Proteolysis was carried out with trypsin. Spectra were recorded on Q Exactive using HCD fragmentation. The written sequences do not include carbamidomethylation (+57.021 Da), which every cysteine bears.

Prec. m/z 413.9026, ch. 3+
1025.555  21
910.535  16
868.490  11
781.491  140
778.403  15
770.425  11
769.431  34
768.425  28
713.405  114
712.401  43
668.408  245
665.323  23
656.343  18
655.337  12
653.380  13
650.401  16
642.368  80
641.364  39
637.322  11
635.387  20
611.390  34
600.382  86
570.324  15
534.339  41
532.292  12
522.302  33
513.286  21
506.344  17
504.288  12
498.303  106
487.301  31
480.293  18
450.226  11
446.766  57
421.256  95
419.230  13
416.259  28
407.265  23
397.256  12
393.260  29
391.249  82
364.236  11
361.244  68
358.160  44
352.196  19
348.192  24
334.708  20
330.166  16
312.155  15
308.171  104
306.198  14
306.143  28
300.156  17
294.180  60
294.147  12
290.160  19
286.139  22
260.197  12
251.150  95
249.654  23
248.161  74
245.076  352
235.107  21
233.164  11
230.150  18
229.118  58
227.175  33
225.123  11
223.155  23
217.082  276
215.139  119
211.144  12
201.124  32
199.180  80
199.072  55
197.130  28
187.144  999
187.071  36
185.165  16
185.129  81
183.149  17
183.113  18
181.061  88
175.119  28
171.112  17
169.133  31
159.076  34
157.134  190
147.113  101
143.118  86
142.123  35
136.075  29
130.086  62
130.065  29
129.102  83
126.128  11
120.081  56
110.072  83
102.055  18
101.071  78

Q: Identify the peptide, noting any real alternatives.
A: TLDELGIHLTK - very high, 99%

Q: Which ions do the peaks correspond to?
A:
immonium E 102.055
immonium H 110.072
y1-H2O+ 129.102
y1-NH3+ 130.086
internal LG-CO 143.118
y1+ 147.113
internal LG 171.112
a2+ 187.144
b2-H2O+ 197.130
internal LD-CO 201.124
b2+ 215.139
internal DE-CO 217.082
internal IH-CO 223.155
internal LD 229.118
y2-H2O+ 230.150
internal DE 245.076
y2+ 248.161
y4++ 249.654
internal IH 251.150
internal ELG 300.156
y5++ 306.198
internal GIH 308.171
b3-H2O+ 312.155
b3+ 330.166
y6++ 334.708
internal HLT 352.196
internal LDE 358.160
y3+ 361.244
internal IHL 364.236
y7++ 391.249
internal LGIH 421.256
y8-H2O++ 446.766
y4-H2O+ 480.293
y4+ 498.303
y9++ 513.286
y5+ 611.390
y6-H2O+ 650.401
y6+ 668.408
y7+ 781.491
y8+ 910.535
y9+ 1025.555